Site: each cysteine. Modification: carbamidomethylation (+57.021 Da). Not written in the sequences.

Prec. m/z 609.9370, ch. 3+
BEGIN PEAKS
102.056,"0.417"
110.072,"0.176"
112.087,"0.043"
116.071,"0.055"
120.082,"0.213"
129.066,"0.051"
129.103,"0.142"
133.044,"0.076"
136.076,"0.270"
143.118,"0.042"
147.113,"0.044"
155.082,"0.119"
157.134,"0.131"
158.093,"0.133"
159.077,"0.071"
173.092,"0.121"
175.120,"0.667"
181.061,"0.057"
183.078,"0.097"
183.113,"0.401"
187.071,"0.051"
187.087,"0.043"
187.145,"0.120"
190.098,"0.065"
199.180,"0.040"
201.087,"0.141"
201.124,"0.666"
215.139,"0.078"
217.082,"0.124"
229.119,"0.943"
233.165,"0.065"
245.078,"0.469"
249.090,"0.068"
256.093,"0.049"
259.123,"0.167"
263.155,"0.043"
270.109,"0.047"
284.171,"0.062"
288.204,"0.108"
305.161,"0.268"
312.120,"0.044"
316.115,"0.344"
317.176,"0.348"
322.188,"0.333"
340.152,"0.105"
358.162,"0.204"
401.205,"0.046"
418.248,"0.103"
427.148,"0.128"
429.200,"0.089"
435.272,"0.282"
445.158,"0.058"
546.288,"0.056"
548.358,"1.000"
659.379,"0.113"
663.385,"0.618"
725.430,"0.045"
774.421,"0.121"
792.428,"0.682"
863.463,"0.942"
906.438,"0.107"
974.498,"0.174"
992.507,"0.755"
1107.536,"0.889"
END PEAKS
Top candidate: M(+15.99)TAGETWESCLEEIR
Confidence: good
Other contenders: none
Formula: C75H118N20O29S2
Theoretical neutral mass: 1826.7815 Da
Intensity explained: 13%
Bonds covered: 6 of 14
Neutral mass: 1826.789 Da
Order taken from the database: M1-T2, A3-E8, S9-C10
Ions assigned:
ion	m/z
y1 +R	175.12
y2 +I	288.20
y4 +EE	546.29
y5 +L	659.38
y7 +SC	906.44
b2 +M(+15.99)T	249.09
y1-NH3	158.09
y6-H2O 2+	401.21
E immonium	102.06
R-NH3 immonium	112.09
C(cam) immonium	133.04
Another precursor seems to contribute: LDEAEDLLFR, 2+, precursor 610.81. Ions: b2 229.12, y2 322.19, b3 358.16, b4 429.20, y3 435.27, y4 548.36, y5 663.39, y6 792.43, y7 863.46, y8 992.51, y9 1107.54

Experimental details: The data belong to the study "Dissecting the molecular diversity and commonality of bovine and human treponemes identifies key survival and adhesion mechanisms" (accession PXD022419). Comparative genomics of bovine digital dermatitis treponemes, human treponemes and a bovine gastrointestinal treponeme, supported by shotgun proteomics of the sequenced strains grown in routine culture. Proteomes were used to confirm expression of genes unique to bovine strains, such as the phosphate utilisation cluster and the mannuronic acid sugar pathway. Sample conditions: material: cell pellet. Protease used: trypsin. Measured on Q Exactive.